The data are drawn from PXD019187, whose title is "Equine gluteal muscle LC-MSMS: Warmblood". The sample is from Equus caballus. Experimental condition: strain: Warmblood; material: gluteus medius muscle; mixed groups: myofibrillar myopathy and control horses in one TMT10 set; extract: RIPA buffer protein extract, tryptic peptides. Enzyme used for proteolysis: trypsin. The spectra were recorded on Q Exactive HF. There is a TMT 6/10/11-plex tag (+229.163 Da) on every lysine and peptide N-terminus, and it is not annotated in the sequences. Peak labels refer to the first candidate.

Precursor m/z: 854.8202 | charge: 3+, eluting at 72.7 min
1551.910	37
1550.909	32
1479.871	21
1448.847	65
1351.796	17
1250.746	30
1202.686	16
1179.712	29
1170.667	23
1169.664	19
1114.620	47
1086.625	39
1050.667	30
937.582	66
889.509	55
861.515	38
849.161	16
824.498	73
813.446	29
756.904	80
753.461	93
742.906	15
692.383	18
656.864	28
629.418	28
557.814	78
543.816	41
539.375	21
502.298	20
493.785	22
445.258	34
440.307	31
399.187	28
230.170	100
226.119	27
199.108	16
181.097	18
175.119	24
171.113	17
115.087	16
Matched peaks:
175.119  y1 +R
753.461  y7
824.498  y8 +A
937.582  y9 +L
1050.667  y10 +L
1179.712  y11 +E
1250.746  y12 +A
1351.796  y13 +T
1448.847  y14 +P
889.509  b6
445.258  b6++
493.785  b7++ +P
1114.620  b8 +Q
557.814  b8++
656.864  b10++ +PT
692.383  b11++ +A
756.904  b12++ +E
813.446  b13++ +L
861.515  a6
1086.625  a8
171.113  internal-TP-CO
181.097  internal-TP-H2O
199.108  internal-TP
226.119  internal-PQ
399.187  internal-PTAE
230.170  cleaved tag
Peptide: RFSTPAPQPTAELLAPTVLAPR
Probability correct: 99%
Modifications: only the fixed ones | Precursor error: -5.6 ppm | Backbone bonds with an ion: 11 of 21 | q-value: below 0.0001 | Protein: Synaptopodin 2-like protein (SYNPO2L, F7DZH1) | Residues: 943-964 | Species: Equus caballus | Precursor neutral mass: 2561.439 Da | Residues the ladder does not order: R1-A6, P16-P21